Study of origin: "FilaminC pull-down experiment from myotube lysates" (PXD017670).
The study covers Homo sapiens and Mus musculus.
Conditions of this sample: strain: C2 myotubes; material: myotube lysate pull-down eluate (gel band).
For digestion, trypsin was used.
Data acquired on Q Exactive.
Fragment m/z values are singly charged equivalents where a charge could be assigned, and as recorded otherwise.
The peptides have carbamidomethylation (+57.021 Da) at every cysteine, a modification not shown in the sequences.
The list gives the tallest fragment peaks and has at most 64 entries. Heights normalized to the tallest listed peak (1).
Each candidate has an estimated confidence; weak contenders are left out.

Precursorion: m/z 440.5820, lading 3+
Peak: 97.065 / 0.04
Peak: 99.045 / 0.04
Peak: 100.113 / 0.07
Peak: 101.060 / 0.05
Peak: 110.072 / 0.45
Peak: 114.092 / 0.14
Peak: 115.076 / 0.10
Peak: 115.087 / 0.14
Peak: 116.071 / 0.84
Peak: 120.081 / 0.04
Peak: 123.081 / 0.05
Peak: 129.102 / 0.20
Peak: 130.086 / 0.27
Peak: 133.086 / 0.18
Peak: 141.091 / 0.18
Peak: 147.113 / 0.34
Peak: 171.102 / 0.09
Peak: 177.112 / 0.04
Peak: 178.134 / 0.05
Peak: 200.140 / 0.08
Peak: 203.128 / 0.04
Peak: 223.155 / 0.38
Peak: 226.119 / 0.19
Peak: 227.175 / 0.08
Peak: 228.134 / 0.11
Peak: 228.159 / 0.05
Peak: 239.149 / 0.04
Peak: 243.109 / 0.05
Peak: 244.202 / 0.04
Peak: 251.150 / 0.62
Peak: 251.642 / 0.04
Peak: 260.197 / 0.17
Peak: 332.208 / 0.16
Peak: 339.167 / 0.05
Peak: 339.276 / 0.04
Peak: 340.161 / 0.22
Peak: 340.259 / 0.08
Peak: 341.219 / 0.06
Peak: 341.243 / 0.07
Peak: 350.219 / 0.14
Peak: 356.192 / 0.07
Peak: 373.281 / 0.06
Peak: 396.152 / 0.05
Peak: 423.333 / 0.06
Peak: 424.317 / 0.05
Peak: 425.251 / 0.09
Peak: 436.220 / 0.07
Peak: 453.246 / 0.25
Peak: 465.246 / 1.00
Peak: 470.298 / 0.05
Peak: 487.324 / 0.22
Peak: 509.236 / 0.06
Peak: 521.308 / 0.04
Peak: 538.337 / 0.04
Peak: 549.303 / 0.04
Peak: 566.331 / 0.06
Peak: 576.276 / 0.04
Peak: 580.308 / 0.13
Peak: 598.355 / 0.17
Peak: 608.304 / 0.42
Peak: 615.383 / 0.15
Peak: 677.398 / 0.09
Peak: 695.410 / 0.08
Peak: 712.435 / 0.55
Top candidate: HLVDE[Methyl]PQNLIK (prob. 0.90)
PTMs: methylation on E5
Chemical formula: C59H98N16O18
Precursor mass error: -0.2 ppm
Bond coverage: 9 of 10
Protein: Albumin (ALB, P02769)
Residues: 402-412
Protein's organism: Bos taurus
Precursor neutral mass: 1318.724 Da
Residues whose order the peaks leave open: H1-L2
Fragment matches:
- 465.246: b4+
- 251.150: b2+
- 712.435: y6+
- 110.072: imm. H
- 608.304: b5+
- 223.155: a2+
- 147.113: y1+
- 130.086: y1-NH3+
- 453.246: int(PQNL)
- 340.161: int(PQN)
- 487.324: y4+
- 129.102: y1-H2O+
- 226.119: int(PQ)
- 598.355: y5-NH3+
- 260.197: y2+
- 332.208: b3-H2O+
- 615.383: y5+
- 350.219: b3+
- 580.308: a5+
- 228.134: int(NL)
- 200.140: int(NL-CO)
- 227.175: int(LI)
- 695.410: y6-NH3+
- 356.192: int(QNL)
- 373.281: y3+
- 341.219: int(NLI)
- 566.331: int(PQNLI)
- 243.109: int(QN)
- 470.298: y4-NH3+